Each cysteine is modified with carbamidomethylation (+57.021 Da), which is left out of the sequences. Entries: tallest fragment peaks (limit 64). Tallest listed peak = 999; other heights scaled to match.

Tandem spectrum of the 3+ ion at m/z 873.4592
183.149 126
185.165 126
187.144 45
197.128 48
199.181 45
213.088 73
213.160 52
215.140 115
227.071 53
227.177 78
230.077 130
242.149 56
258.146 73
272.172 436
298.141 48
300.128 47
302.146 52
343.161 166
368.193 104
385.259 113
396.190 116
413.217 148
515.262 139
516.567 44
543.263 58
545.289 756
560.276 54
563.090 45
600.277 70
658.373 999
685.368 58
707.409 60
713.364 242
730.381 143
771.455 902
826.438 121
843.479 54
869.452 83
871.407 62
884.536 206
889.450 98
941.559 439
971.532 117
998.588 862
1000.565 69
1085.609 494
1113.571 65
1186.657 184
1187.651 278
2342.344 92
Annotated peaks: int(LL-28) = 199.181 | int(LL) = 227.177 | int(LQ) = 242.149 | y2 = 272.172 | b4 = 300.128 | y3 = 385.259 | b5-17 = 396.190 | b5 = 413.217 | b6-17 = 543.263 | y4 = 545.289 | b6 = 560.276 | b7-17 = 600.277 | y5 = 658.373 | b8-17 = 713.364 | b8 = 730.381 | y6 = 771.455 | b9-17 = 826.438 | b9 = 843.479 | y7 = 884.536 | y8 = 941.559 | b10 = 971.532 | y9 = 998.588 | y10 = 1085.609 | y11 = 1186.657
Ranked matches:
1. AGGNLFGLLQGTSSETSGGLLICLPR	0.99
Mods: only the fixed ones | Cleavages seen: 16 of 25 | Source protein: Selenide, water dikinase 3 (sephs3, Q66I14) | Position in protein: 341-366 | Organism: Danio rerio | Order not shown by the fragments: A1-N4, G7-L8, G11-E15, P25-R26

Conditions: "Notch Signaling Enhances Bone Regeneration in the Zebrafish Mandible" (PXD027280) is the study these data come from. Taxonomy: Danio rerio. Conditions of this sample: material: regenerating mandible tissue. Digestion: trypsin. Spectra were acquired on Q Exactive HF. Fragments with a clear isotope pattern were recalculated as singly charged ions.